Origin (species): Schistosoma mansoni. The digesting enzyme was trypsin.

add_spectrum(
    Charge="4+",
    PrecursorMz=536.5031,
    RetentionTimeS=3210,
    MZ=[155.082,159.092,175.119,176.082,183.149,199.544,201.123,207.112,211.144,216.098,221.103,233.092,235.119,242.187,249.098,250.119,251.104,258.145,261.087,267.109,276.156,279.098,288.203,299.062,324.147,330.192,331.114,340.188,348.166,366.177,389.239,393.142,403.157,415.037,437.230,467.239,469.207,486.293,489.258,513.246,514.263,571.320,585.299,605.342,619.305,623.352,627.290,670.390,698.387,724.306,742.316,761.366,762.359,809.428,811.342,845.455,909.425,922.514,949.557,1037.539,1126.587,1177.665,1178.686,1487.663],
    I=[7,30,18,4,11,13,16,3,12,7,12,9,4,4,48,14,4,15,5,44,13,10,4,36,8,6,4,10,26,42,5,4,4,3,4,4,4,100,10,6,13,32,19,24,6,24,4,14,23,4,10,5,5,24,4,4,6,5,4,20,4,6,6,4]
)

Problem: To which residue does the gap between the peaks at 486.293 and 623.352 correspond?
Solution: The match is histidine (H): gap 137.059, residue mass 137.059.

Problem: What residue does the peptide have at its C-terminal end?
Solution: Lysine [K].

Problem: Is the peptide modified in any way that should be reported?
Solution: None to report.

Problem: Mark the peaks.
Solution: 159.092 = imm. W; 183.149 = int. PL-CO; 211.144 = int. PL; 235.119 = int. HP; 249.098 = b(2)-H2O; 251.104 = int. YD-CO; 258.145 = y(2)-H2O; 267.109 = b(2); 276.156 = y(2); 279.098 = int. YD; 324.147 = int. WH; 340.188 = int. PLE; 348.166 = b(3)-H2O; 366.177 = b(3); 389.239 = y(3); 393.142 = int. NYD; 437.230 = int. LWH; 486.293 = y(4); 513.246 = b(4); 605.342 = y(5)-H2O; 623.352 = y(5); 627.290 = b(5); 724.306 = b(6)-H2O; 742.316 = b(6); 809.428 = y(6); 811.342 = b(7)-H2O; 922.514 = y(7); 1037.539 = y(8)

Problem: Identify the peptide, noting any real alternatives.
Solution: EHVFNDSNYDLWHPLEK (0.99)

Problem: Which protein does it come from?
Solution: NADH dehydrogenase [ubiquinone] 1 beta subcomplex subunit 9 (G4VNA0), residues 99 to 115.

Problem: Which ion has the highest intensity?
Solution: The peak at m/z 486.293 is the ion y(4), which here means the last 4 residues (PLEK), charge 1+.

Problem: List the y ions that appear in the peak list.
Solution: y2, y3, y4, y5, y6, y7 and y8.

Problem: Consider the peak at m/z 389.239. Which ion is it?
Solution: The signal at m/z 389.239 corresponds to y(3), namely the last 3 residues (LEK), charge 1+.